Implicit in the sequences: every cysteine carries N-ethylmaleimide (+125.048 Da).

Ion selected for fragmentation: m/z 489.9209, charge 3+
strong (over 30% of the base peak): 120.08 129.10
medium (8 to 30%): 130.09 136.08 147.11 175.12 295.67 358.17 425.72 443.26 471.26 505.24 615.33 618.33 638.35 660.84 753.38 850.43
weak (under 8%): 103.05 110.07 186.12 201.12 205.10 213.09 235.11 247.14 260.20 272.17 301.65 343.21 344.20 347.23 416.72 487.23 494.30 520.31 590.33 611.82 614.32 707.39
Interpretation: FGGKDIPN[Deamidated]GSFSIK, near certain
Formula: C67H102N16O21; Precursor mass error: +0.2 ppm; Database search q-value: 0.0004; Source protein: Filamin-A (cher, Q9VEN1); Organism: Drosophila melanogaster; Precursor neutral mass: 1466.741 Da; Order taken from the database: G3-D5, G9-S10
Ion assignments: 120.08 (F immonium) | 129.10 (y1-H2O) | 130.09 (y1-NH3) | 147.11 (y1) | 186.12 (internal-GK) | 201.12 (internal-SI) | 205.10 (b2) | 213.09 (internal-PN[Deamidated]) | 235.11 (internal-SF) | 260.20 (y2) | 347.23 (y3) | 358.17 (internal-GGKD) | 416.72 (y8-H2O²⁺) | 425.72 (y8²⁺) | 487.23 (b5-H2O) | 494.30 (y4) | 505.24 (b5) | 590.33 (a6) | 618.33 (b6) | 638.35 (y6) | 660.84 (y13²⁺) | 753.38 (y7) | 850.43 (y8)

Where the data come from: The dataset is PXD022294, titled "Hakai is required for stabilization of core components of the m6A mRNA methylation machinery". The sample analysed here came from Drosophila melanogaster. Sample conditions: strain: S2R+; material: cells; genotype: control knockdown (lacZ dsRNA). The proteins had been digested by trypsin. Acquired on Q Exactive Plus with HCD.